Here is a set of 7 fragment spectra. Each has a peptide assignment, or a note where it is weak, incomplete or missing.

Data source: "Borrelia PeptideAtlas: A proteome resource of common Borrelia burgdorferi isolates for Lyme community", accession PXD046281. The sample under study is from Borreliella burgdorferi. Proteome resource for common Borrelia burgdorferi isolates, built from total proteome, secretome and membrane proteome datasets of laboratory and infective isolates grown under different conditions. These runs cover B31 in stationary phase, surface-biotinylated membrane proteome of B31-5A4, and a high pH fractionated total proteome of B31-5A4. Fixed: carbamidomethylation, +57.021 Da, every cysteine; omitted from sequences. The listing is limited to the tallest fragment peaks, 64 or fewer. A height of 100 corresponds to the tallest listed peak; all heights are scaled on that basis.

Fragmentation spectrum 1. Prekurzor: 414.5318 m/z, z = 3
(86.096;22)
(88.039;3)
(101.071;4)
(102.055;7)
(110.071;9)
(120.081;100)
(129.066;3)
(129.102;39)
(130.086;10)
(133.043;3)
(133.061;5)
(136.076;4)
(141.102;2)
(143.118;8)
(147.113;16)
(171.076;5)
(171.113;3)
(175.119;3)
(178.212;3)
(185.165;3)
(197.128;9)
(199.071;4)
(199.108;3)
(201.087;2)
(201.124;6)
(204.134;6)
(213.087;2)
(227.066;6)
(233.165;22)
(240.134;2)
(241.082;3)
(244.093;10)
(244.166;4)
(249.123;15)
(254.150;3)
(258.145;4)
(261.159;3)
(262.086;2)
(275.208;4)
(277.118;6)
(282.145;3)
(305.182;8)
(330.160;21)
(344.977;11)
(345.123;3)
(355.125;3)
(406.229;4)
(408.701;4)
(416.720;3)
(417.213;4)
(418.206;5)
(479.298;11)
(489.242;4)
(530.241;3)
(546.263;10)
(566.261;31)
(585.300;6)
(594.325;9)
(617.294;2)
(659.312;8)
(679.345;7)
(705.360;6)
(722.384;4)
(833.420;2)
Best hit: FEN(+0.98)QQDGFKK (prob. 90%) or FENQ(+0.98)QDGFKK (prob. 10%)
Elemental formula: C55H80N14O19; Error: +0.9 ppm; Order not fixed by the main ion series: F1-E2, N3-Q4, G7-F8
Identified fragments (top candidate): immonium D 88.039, immonium Q 101.071, immonium E 102.055, immonium F 120.081, y1-H2O 129.102, y1-NH3 130.086, y1 147.113, a2 249.123, y2 275.208, b2 277.118, y7-H2O++ 416.720, y7-NH3++ 417.213, y4 479.298, y5 594.325, y6-NH3 705.360, y6 722.384, y7-NH3 833.420

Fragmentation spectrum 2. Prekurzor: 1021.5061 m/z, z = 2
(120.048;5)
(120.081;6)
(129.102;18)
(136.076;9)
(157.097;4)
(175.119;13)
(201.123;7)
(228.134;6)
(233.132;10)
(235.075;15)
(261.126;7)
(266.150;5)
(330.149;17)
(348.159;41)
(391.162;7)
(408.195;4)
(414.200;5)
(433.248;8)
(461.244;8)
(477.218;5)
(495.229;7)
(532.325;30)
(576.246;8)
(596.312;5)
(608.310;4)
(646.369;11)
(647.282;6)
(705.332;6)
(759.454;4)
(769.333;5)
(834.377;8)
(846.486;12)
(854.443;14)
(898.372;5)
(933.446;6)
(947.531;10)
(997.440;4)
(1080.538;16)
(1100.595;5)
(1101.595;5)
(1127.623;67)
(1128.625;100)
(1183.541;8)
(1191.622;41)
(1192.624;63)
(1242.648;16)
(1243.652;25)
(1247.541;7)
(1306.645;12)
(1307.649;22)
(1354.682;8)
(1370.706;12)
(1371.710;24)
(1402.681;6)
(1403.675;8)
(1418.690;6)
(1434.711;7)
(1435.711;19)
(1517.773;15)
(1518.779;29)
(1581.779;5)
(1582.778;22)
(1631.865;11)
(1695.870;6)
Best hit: ISM(+15.99)IFQDPM(+15.99)TSLNPFLR (prob. 99%)
Elemental formula: C91H144N22O27S2; Error: -1.8 ppm; Order not fixed by the main ion series: I1-S2, P8-M9, P14-L16
Identified fragments: immonium F 120.081, y1 175.119, b2 201.123, b3-H2O 330.149, b3 348.159, int FQD 391.162, int M(+15.99)IF 408.195, a4 433.248, b4 461.244, int SM(+15.99)IF 495.229, y4 532.325, y10++ 596.312, b5 608.310, y5 646.369, y6 759.454, b7-NH3 834.377, y7 846.486, y8 947.531, y10-CH4SO 1127.623, y10 1191.622, y11-CH4SO 1242.648, y11 1306.645, y12-CH4SO 1370.706, y12 1434.711, y13-CH4SO 1517.773, y13 1581.779

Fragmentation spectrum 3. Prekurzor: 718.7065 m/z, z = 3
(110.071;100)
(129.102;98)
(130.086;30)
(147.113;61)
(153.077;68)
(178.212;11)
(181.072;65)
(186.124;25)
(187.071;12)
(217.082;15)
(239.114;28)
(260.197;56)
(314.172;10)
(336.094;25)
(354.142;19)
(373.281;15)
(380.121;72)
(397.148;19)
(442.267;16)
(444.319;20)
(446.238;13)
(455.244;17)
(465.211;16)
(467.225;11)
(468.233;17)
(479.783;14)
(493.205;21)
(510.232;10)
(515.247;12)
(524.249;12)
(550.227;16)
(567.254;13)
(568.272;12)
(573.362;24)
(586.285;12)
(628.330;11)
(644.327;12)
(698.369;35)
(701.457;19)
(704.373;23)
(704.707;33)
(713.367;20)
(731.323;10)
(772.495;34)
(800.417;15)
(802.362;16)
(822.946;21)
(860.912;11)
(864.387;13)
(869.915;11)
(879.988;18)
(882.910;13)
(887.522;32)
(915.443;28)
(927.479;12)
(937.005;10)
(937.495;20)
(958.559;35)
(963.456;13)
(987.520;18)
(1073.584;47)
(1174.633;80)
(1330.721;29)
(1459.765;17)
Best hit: (+42.01)-HTDLGKEGVTDADAKEAILK selected as M+1 (prob. 95%) or HTDLGK(+42.01)EGVTDADAKEAILK selected as M+1 (prob. 5%)
Elemental formula: C92H153N25O34; Order not fixed by the main ion series: D3-L4, G5-K6, G8-V9
Identified fragments (top candidate): immonium H 110.071, y1-H2O 129.102, y1-NH3 130.086, y1 147.113, int GK 186.124, int EG 187.071, int TD 217.082, y2 260.197, int EAI 314.172, y3 373.281, int KEAI 442.267, y4 444.319, y9++ 479.783, y5 573.362, y6 701.457, y7 772.495, y16++ 822.946, y8 887.522, y18++ 937.005, y18++ iso1 937.495, y9 958.559, y19++ 987.520, y10 1073.584, y11 1174.633, y13 1330.721, y14 1459.765

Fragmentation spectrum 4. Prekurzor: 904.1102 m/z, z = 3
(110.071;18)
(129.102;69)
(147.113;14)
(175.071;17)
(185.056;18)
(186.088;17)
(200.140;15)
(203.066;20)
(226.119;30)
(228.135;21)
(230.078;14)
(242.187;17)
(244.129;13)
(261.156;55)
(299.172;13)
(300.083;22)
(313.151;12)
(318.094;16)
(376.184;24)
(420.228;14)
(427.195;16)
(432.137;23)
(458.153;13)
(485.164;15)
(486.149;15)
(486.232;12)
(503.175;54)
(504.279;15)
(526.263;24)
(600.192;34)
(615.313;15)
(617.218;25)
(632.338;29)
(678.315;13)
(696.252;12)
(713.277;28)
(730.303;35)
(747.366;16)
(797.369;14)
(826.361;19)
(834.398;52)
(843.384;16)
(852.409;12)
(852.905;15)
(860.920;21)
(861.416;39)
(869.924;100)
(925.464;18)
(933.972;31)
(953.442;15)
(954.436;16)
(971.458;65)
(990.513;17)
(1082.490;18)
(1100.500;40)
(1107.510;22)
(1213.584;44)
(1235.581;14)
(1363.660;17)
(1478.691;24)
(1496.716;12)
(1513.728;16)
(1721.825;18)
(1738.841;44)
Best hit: DSN(+0.98)NANILKPQSNVLEHSDQKDNK selected as M+1 (prob. 90%)
Elemental formula: C111H181N35O44; Order not fixed by the main ion series: D1-S2, K9-Q11, S12-V14, E16-H17
Identified fragments: immonium H 110.071, y1-H2O 129.102, y1 147.113, a2 175.071, b2-H2O 185.056, int NA 186.088, int NI-CO 200.140, b2 203.066, int PQ 226.119, int NI 228.135, int N(+0.98)N 230.078, int LK 242.187, y2-NH3 244.129, y2 261.156, int ANI 299.172, b3-H2O 300.083, int PQS 313.151, b3 318.094, y3 376.184, int PQSN 427.195, b4 432.137, b5-H2O 485.164, b5-NH3 486.149, int QKDN 486.232, b5 503.175, y4 504.279, b10-NH3++ 526.263, b6-NH3 600.192, y5-NH3 615.313, b6 617.218, y5 632.338, b7-NH3 713.277, b7 730.303, y6 747.366, b8-NH3 826.361, y7 834.398, b8 843.384, b16-NH3++ 861.416, y16-NH3++ 925.464, y16++ 933.972, y17++ 990.513, y9-H2O 1082.490, y9 1100.500, y10 1213.584, y13 1513.728, b16-NH3 1721.825

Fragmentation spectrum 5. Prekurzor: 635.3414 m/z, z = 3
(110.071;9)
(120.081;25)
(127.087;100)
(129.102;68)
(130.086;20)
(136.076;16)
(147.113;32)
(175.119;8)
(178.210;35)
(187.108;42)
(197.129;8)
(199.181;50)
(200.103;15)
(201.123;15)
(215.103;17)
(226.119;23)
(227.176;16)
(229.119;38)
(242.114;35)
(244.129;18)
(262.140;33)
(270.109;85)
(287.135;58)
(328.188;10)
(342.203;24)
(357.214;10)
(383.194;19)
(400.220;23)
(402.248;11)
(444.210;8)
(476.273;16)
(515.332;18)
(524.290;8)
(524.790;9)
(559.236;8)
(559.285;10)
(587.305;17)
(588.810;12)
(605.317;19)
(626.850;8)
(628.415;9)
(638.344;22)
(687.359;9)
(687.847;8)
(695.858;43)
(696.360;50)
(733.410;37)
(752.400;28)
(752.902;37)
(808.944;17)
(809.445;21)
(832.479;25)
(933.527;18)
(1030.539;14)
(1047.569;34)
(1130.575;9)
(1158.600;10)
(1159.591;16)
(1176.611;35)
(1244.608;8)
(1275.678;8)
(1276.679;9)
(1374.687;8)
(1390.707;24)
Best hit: (+42.01)-DKLIDVENTVKETLDK selected as M+2 (prob. 99%)
Elemental formula: C82H140N20O31; Order not fixed by the main ion series: D1-K2, T13-L14
Identified fragments: y1-H2O 129.102, y1-NH3 130.086, y1 147.113, y2-H2O 244.129, y2 262.140, int IDV 328.188, int LID 342.203, y3-H2O 357.214, int VENT 444.210, y4 476.273, y9++ 524.290, y9++ iso1 524.790, y5-H2O 587.305, y10++ 588.810, y5 605.317, y11++ 638.344, y12++ 695.858, y12++ iso1 696.360, y6 733.410, y13++ 752.400, y13++ iso1 752.902, y14++ 808.944, y14++ iso1 809.445, y7 832.479, y8 933.527, y9-NH3 1030.539, y9 1047.569, y10-H2O 1158.600, y10-NH3 1159.591, y10 1176.611, y11 1275.678, y11 iso1 1276.679, y12 1390.707

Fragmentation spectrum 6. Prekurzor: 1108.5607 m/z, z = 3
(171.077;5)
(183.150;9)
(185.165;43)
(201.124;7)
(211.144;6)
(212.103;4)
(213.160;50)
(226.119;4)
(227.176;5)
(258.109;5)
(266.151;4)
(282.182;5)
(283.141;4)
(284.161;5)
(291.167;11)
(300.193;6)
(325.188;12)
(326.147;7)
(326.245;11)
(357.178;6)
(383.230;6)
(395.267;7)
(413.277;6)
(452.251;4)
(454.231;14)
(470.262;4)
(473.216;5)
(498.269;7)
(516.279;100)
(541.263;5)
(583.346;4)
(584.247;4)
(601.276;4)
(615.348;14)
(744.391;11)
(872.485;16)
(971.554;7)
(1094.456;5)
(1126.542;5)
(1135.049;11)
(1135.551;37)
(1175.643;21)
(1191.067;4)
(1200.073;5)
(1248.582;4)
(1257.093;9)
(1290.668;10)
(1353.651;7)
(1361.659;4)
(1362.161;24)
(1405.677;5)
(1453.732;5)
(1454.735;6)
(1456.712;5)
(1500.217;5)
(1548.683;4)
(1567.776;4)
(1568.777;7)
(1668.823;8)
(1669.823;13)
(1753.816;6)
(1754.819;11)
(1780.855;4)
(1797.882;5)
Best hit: VIISTSPINEPNNFQTN(+0.98)YDGFVKEVPQGSK (prob. 85%) or VIISTSPINEPNN(+0.98)FQTNYDGFVKEVPQGSK (prob. 5%) or VIISTSPINEPN(+0.98)NFQTNYDGFVKEVPQGSK (prob. 5%)
Elemental formula: C148H227N37O50; Error: +7.4 ppm; Order not fixed by the main ion series: V1-I2, P7-I8, P11-F14, G20-F21, P26-Q27, G28-K30
Identified fragments (top candidate): int PI-CO 183.150, a2 185.165, int IS 201.124, int PI 211.144, int PN 212.103, b2 213.160, int PQ 226.119, int II 227.176, int PQG 283.141, y3 291.167, int PIN 325.188, int PNN 326.147, b3 326.245, int INE 357.178, b4-H2O 395.267, b4 413.277, int PINE 454.231, int PNNF 473.216, y5-H2O 498.269, y5 516.279, b6-H2O 583.346, int PNNFQ 601.276, y6 615.348, y7 744.391, y8 872.485, y9 971.554, y20-H2O++ 1126.542, y20++ 1135.551, y11 1175.643, y21-H2O++ 1191.067, y21++ 1200.073, y22-NH3++ 1248.582, y22++ 1257.093, y12 1290.668, y24-NH3++ 1353.651, y24++ 1362.161, y25++ 1405.677, y13 1453.732, y13 iso1 1454.735, y14 1568.777, y15 1669.823, y16-NH3 1780.855, y16 1797.882

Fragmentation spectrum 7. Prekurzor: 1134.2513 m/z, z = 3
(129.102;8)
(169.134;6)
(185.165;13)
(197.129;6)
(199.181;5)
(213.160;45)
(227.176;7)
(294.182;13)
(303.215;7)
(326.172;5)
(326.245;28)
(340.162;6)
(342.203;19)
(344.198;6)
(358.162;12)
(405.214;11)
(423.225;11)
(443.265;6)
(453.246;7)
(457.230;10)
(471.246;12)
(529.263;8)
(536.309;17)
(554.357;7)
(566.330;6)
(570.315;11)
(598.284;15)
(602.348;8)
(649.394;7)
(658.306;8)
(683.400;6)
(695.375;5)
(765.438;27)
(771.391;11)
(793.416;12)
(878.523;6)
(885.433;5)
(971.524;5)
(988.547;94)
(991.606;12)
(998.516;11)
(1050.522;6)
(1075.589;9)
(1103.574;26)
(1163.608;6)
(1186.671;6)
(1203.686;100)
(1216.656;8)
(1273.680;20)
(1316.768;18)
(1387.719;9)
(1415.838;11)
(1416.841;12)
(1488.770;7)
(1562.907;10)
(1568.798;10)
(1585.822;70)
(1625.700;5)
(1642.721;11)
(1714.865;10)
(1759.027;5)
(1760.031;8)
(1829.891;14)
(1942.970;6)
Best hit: no peptide assigned